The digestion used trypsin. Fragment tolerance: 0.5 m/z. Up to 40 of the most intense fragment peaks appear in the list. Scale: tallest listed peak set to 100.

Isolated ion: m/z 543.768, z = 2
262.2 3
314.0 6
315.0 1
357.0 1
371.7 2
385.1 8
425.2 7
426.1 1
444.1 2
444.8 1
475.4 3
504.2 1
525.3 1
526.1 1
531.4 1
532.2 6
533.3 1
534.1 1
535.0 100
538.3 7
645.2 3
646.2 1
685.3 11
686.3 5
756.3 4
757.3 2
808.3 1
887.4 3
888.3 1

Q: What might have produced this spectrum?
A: QAMAFLYDK
Reliability: confident, 99%

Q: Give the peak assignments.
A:
  262.2 y2
  425.2 y3
  538.3 y4
  685.3 y5
  756.3 y6
  887.4 y7
  444.1 y7^2
  314.0 b3-17
  385.1 b4-17
  532.2 b5-17
  645.2 b6-17
  535.0 precursor-18^2
  426.1 y3 M+1
  533.3 b5-17 M+1
  646.2 b6-17 M+1
  686.3 y5 M+1
  757.3 y6 M+1
  888.3 y7 M+1